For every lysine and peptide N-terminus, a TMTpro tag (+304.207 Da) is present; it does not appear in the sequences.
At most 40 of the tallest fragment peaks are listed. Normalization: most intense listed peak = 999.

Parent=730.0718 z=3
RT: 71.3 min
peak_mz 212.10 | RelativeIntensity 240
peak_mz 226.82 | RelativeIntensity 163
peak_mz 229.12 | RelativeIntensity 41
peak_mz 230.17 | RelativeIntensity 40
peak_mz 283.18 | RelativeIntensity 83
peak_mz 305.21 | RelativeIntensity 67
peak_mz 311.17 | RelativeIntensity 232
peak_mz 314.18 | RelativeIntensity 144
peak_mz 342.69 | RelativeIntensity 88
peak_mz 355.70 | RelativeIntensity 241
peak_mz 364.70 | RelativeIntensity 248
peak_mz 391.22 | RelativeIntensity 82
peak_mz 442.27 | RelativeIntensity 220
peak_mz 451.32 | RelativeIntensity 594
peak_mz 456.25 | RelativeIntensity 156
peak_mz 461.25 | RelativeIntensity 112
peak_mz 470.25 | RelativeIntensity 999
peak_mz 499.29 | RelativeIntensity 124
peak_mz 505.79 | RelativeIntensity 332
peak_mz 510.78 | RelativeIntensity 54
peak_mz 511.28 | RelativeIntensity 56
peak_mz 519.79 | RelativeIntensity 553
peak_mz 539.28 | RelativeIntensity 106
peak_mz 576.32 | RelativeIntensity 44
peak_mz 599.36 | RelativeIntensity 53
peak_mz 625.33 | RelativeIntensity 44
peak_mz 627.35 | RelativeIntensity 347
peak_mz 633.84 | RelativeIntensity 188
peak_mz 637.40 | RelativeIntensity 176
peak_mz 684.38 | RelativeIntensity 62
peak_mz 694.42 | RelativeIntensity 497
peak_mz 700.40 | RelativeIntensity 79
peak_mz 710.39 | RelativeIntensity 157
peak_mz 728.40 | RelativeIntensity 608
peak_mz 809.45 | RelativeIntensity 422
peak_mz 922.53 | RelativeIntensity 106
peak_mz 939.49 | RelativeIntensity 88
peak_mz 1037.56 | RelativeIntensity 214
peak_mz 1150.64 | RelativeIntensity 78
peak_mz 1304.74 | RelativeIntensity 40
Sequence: HGQTPNVIDIDGWK
Reliability: 0.99
PTMs: only the fixed ones | Molecular formula: C86[13C]14H156N22[15N]4O28 | Precursor mass error: +0.1 ppm | Matched intensity: 87% | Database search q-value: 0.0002 | Protein match: Putative amidohydrolase (Bd0943, Q6MPB5) | Neutral mass: 2187.194 Da | Order not fixed by the main ion series: P5-N6
Annotation: 470.25 is b6^2+; 728.40 is b4; 451.32 is y1; 519.79 is b7^2+; 694.42 is y3; 809.45 is y4; 627.35 is b3; 364.70 is b4^2+; 355.70 is b4-H2O^2+; 212.10 is PN internal; 311.17 is PNV internal; 442.27 is b1; 1037.56 is y6; 633.84 is b9^2+; 637.40 is y2; 710.39 is b4-H2O; 314.18 is b3^2+; 499.29 is b2; 461.25 is b6-H2O^2+; 922.53 is y5; 539.28 is PNVID internal; 939.49 is b6; 700.40 is a4; 1150.64 is y7; 305.21 is intact tag; 511.28 is b7-NH3^2+; 510.78 is b7-H2O^2+; 599.36 is a3; 625.33 is b9-NH3^2+; 576.32 is b8^2+; 229.12 is ID internal

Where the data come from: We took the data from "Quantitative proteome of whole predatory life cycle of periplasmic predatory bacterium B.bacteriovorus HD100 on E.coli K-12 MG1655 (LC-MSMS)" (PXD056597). The sample was prepared from Bdellovibrio bacteriovorus HD100. Sample details: strain: HD100 and K-12 MG1655; material: cell pellet; genotype: wild type; medium: Ca/HEPES buffer. Proteolysis: trypsin. The spectra were recorded on Orbitrap Fusion Lumos.